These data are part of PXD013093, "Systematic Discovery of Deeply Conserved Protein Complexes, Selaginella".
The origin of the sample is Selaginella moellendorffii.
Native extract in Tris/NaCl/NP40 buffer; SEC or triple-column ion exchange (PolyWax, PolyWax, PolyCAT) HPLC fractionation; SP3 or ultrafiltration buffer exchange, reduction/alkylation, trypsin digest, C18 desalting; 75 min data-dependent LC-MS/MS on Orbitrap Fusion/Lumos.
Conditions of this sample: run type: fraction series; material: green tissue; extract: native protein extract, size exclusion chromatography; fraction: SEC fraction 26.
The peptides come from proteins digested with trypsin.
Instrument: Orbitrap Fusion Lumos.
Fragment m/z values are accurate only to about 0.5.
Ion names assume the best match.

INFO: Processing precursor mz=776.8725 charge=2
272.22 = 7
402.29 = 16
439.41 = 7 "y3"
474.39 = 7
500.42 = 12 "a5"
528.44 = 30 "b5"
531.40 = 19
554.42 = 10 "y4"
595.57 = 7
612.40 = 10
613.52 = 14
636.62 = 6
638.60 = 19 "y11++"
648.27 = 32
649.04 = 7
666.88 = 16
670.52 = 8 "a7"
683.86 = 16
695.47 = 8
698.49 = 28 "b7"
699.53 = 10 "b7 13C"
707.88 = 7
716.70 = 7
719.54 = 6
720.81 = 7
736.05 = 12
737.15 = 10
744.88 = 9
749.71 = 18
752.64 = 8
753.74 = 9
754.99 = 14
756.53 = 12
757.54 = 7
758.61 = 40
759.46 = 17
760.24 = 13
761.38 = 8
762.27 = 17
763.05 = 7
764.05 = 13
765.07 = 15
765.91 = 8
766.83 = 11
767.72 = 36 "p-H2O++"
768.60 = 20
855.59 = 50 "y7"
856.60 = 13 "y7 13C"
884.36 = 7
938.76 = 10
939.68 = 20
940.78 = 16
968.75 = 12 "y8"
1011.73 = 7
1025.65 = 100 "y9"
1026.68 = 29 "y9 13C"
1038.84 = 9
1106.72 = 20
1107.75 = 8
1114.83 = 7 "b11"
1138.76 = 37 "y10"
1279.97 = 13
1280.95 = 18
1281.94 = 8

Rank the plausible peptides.
GYGHIGISVDDTYR (99%)

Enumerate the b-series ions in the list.
b5, b7 and b11.

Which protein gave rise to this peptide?
Lactoylglutathione lyase (SELMODRAFT_124320, D8STA0), residues 122 to 135; it is shared, with other genes numbering 1.

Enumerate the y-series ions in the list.
y3, y4, y7, y8, y9, y10 and y11.

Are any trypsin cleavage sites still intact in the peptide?
No site was missed.